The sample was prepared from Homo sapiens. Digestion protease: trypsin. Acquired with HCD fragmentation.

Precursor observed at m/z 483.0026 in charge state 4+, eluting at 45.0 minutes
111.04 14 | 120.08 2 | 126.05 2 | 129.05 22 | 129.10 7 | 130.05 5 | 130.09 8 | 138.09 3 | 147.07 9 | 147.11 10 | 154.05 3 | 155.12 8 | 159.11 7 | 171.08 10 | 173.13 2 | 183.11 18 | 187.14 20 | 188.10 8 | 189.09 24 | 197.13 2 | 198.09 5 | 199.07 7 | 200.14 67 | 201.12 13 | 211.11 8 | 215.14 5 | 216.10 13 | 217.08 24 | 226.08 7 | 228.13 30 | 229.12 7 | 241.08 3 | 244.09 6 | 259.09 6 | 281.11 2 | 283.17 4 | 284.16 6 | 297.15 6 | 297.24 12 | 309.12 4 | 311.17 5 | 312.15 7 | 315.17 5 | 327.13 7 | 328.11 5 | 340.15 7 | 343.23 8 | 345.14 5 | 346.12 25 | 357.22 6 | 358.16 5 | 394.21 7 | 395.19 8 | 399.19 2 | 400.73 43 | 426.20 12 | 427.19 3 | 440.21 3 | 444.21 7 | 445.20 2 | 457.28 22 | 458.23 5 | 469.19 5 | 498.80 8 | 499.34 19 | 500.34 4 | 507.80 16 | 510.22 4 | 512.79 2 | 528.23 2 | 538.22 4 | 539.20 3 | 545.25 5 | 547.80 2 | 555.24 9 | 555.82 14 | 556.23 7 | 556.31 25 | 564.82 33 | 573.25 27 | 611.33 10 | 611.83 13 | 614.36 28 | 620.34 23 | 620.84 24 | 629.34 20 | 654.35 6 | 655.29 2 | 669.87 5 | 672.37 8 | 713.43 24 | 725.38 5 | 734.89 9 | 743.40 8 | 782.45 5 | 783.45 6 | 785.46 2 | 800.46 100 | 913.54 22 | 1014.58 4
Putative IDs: {"NLSEEVENTISVDRPVK": "99%"}
Mods: none; Elemental formula: C81H137N23O31; Theoretical neutral mass: 1927.9851 Da; Intensity explained: 79%; From protein: Calpain-3 (CAPN3, P20807); Measured neutral mass: 1927.981 Da; Order not fixed by the main ion series: N1-L2, P15-V16
Peak annotations: y7 800.46, a2 200.14, y7(2+) 400.73, y10(2+) 564.82, b2 228.13, y5 614.36, b5 573.25, SEE internal 346.12, y10-NH3(2+) 556.31, SE internal 217.08, y11-NH3(2+) 620.84, y6 713.43, SE-CO internal 189.09, y11-H2O(2+) 620.34, y8(2+) 457.28, y8 913.54, y11(2+) 629.34, TI-CO internal 187.14, y4 499.34, LS-H2O internal 183.11, y9(2+) 507.80, y10-H2O(2+) 555.82, LS internal 201.12, NT internal 216.10, b4-H2O 426.20, y1 147.11, y13-NH3(2+) 734.89, b5-H2O 555.24, NT-CO internal 188.10, y9-H2O(2+) 498.80, b2-NH3 211.11, y13(2+) 743.40, y1-NH3 130.09, y3 343.23, EN-H2O internal 226.08, ENT-H2O internal 327.13, SE-H2O internal 199.07, EEV-H2O internal 340.15, EV internal 229.12, b5-NH3 556.23, b4 444.21, y1-H2O 129.10, EE internal 259.09, EN internal 244.09, b3-H2O 297.15, y6(2+) 357.22, NT-H2O internal 198.09, b3 315.17, ENT internal 345.14, y12-H2O(2+) 669.87, a5 545.25, SEE-H2O internal 328.11, TI internal 215.14, y7-H2O 782.45, EEV internal 358.16, EE-H2O internal 241.08, b4-NH3 427.19, LS-CO internal 173.13, PV internal 197.13, b6-NH3 655.29